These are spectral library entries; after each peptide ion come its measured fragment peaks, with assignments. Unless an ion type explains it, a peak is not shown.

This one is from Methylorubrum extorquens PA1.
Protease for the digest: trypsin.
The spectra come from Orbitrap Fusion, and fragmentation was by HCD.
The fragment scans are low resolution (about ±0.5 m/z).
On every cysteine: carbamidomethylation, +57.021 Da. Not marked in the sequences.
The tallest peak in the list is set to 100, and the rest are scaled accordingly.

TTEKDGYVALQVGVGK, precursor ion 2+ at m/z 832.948
[129.1:100] (y1-18)
[175.2:27] (a2)
[204.1:35] (y2)
[360.3:16] (y4)
[460.4:16] (b4)
[667.7:47] (y13(2+))
[771.6:41] (y8)
[795.5:12] (b7)
[870.7:28] (y9)
[1033.6:15] (y10)
[1090.8:33] (y11)
[1205.8:48] (y12)
Confidence: 0.99

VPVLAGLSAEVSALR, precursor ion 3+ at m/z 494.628
[169.2:7] (a2)
[175.1:17] (y1)
[197.1:12] (b2)
[288.2:18] (y2)
[296.3:5] (b3)
[359.2:17] (y3)
[409.3:6] (b4)
[417.2:12] (y8(2+))
[446.3:100] (y4)
[447.1:18] (y4 13C)
[480.4:8] (b5)
[537.3:20] (b6 or y11(2+))
[545.4:65] (y5)
[546.3:14] (y5 13C)
[650.5:11] (b7)
[674.5:52] (y6)
[675.4:8] (y6 13C)
[719.4:23] (b8-18)
[720.5:9] (b8-18 13C)
[745.5:9] (y7)
[746.4:5] (y7 13C)
[790.5:10] (b9-18)
[791.6:3] (b9-18 13C)
[808.6:5] (b9)
[937.7:11] (b10)
Confidence: 0.99

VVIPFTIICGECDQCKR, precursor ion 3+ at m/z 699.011
[120.2:20] (Imm-F)
[171.1:39] (a2)
[175.1:7] (y1)
[199.1:60] (b2)
[589.5:38] (y14-18(3+))
[595.4:57] (y14(3+))
[633.3:12] (y15(3+))
[663.5:25] (y10(2+))
[720.0:26] (y11(2+))
[770.5:42] (b7 or y12(2+))
[844.2:27] (y13(2+))
[892.8:100] (y14(2+))
[949.3:31] (y15(2+))
[977.4:26] (y7-18)
[1052.5:16] (y8)
[1053.4:9] (y8 13C)
[1212.6:19] (y9)
[1213.4:10] (y9 13C)
Confidence: 0.98

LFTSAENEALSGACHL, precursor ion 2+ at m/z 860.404
[120.3:25] (Imm-F)
[233.2:65] (a2)
[261.1:63] (b2)
[269.1:31] (y2)
[362.4:36] (b3)
[429.4:38] (y3)
[500.2:16] (y4)
[520.3:14] (b5)
[644.3:100] (y6)
[645.1:15] (y6 13C)
[649.4:17] (b6)
[757.6:33] (y7)
[828.4:50] (y8)
[851.5:33] (precursor-18(2+))
[957.5:20] (y9)
[1071.6:60] (y10)
[1072.6:13] (y10 13C)
[1200.6:49] (y11)
[1271.6:45] (y12)
[1358.5:32] (y13)
[1459.8:28] (y14)
Confidence: 0.99

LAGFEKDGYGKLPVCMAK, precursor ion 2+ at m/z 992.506
[214.1:31] (a3)
[518.2:48] (b5)
[575.0:28] (b11-18(2+) or y10-18(2+))
[705.5:70] (y6)
[761.5:57] (b7)
[900.6:96] (y16(2+))
[983.7:86] (precursor-18(2+))
[1003.5:100] (y9)
[1279.8:87] (b12)
[1280.7:39] (b12 13C)
[1338.7:78] (y12)
[1467.0:76] (y13)
Confidence: 0.99